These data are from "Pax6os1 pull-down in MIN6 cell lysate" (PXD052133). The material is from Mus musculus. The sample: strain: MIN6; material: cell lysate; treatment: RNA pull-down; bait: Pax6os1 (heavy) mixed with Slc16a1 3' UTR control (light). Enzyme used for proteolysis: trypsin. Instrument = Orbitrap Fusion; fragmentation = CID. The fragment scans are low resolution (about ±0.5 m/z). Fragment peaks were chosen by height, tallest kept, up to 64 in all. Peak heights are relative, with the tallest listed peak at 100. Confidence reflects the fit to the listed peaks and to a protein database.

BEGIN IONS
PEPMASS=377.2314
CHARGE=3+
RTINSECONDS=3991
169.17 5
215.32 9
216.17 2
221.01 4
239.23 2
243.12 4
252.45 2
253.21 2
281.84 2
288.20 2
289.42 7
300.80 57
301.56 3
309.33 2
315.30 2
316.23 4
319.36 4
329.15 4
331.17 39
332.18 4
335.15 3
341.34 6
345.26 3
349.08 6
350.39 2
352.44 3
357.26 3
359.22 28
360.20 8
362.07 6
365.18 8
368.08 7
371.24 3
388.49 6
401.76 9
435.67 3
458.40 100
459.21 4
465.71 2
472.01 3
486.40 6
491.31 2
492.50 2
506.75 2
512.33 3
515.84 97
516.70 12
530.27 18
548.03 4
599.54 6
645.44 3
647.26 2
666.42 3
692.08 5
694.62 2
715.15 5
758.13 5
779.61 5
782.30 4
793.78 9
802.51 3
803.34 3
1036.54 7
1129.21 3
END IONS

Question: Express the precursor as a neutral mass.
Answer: 1128.672 Da [(m/z − 1.00728) × 3].

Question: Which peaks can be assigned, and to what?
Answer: y8++ (458.40); y9++ (515.84); y5++ (300.80); b5 (530.27); y7++ (401.76); b2 (215.32); y3 (365.18); y7 (802.51)

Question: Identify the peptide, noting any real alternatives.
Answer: VDISDVK(+8)IPK(+8)
Estimated probability: 0.99